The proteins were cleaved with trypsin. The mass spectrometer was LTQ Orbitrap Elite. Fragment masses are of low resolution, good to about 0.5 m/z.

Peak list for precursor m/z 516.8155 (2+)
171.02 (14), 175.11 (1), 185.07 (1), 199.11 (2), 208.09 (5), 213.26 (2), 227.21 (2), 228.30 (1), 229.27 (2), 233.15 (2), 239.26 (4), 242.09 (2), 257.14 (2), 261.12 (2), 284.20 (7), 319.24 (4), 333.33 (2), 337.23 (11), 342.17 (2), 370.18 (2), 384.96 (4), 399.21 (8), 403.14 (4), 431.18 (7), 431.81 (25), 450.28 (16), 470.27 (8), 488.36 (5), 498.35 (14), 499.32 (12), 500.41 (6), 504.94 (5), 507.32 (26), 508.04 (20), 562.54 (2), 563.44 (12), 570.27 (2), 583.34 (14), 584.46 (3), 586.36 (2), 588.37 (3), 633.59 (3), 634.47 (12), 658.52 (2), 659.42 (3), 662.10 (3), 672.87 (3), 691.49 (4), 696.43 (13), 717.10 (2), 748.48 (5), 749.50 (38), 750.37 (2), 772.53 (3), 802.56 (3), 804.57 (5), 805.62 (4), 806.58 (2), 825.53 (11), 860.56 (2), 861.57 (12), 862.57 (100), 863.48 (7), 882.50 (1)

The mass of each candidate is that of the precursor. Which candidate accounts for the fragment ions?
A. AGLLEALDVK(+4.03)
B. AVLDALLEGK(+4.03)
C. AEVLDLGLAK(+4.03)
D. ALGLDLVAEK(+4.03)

B.

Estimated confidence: very high
Annotation: 171.02 is b2, 208.09 is y2, 284.20 is b3, 319.24 is y3-H2O, 337.23 is y3, 399.21 is b4, 431.81 is y8^2, 450.28 is y4, 470.27 is b5, 508.04 is p-H2O^2, 563.44 is y5, 583.34 is b6, 584.46 is b6 iso1, 634.47 is y6, 696.43 is b7, 749.50 is y7, 750.37 is y7 iso1, 825.53 is b8, 862.57 is y8, 863.48 is y8 iso1, 882.50 is b9